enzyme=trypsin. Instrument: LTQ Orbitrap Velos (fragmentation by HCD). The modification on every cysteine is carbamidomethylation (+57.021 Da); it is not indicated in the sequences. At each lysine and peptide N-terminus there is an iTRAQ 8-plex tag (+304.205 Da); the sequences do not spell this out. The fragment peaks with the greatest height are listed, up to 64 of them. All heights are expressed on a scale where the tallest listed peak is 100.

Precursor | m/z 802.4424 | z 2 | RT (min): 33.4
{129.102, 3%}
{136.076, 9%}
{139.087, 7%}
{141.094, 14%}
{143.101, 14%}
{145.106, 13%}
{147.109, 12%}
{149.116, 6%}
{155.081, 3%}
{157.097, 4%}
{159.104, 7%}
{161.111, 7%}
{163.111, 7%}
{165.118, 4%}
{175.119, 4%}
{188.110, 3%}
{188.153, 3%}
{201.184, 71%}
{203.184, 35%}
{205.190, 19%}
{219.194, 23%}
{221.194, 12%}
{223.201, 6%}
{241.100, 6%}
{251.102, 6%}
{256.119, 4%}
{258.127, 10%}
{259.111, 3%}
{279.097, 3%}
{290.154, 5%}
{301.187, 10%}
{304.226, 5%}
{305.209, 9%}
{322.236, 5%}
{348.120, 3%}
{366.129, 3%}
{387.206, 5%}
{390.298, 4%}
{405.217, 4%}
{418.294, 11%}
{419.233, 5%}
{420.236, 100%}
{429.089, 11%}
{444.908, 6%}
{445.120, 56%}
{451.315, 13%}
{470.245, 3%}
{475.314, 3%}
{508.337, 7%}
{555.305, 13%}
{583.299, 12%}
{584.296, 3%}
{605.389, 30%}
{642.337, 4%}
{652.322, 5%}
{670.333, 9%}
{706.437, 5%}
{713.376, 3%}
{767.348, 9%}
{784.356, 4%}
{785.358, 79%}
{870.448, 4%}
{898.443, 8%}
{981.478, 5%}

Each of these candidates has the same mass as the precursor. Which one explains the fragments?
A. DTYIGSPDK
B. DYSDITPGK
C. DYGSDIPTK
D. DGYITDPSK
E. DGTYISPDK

B, that is, DYSDITPGK. Series b and y, matched ions: 2 for A, 9 for B, 3 for C, 2 for D and 2 for E.

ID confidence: 0.99
Assigned peaks:
136.08 Y immonium
155.08 PG internal
251.10 YS internal
305.21 intact tag
348.12 YSD-H2O internal
366.13 YSD internal
420.24 b1
451.32 y1
508.34 y2
555.31 a2
583.30 b2
584.30 b2 M+1
605.39 y3
642.34 a3
652.32 b3-H2O
670.33 b3
706.44 y4
767.35 b4-H2O
785.36 b4
870.45 a5
898.44 b5
981.48 b6-H2O